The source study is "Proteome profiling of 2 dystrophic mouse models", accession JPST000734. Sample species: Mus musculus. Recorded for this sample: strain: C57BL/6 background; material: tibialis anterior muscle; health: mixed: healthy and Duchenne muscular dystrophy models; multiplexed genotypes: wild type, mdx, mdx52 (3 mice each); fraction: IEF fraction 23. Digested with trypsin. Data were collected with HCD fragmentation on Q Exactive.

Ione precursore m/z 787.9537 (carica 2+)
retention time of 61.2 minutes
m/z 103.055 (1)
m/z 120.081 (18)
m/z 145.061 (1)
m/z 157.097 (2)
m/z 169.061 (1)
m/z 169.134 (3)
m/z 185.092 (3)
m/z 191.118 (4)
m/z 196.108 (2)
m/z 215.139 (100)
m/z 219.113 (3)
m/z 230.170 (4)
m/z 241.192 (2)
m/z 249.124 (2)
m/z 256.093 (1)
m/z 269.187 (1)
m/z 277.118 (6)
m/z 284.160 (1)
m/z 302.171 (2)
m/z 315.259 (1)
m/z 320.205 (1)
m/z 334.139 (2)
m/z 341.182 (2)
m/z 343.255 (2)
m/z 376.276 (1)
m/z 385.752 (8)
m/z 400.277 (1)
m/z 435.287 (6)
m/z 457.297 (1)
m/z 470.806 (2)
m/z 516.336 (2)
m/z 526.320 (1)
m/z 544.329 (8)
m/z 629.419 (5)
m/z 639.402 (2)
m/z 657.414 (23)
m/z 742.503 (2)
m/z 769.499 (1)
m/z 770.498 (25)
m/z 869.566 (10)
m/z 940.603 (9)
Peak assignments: 215.14 [y2 +PV], 302.17 [y3 +S], 343.26 [b1 +(tmt)-L], 400.28 [b2 +G], 457.30 [b3 +G], 544.33 [b4 +S], 657.41 [b5 +L], 770.50 [b6 +I], 869.57 [b7 +V], 940.60 [b8 +A], 284.16 [y3-H2O], 341.18 [y4-H2O], 526.32 [b4-H2O], 639.40 [b5-H2O], 315.26 [a1], 516.34 [a4], 629.42 [a5], 742.50 [a6], 145.06 [int. GS], 157.10 [int. SP-CO], 185.09 [int. SP], 191.12 [int. AF-CO], 219.11 [int. AF], 249.12 [int. FE-CO], 277.12 [int. FE], 334.14 [int. FEG], 120.08 [imm. F], 230.17 [tag ion]
Rank 1: (tmt)-LGGSLIVAFEGSPV [99%]
PTMs: a TMT 6/10/11-plex tag on the N-terminus
Chemical formula: C70[13C]4H120N15[15N]O21
Calculated monoisotopic mass: 1573.8918 Da
Order not fixed by the main ion series: F9-G11, P13-V14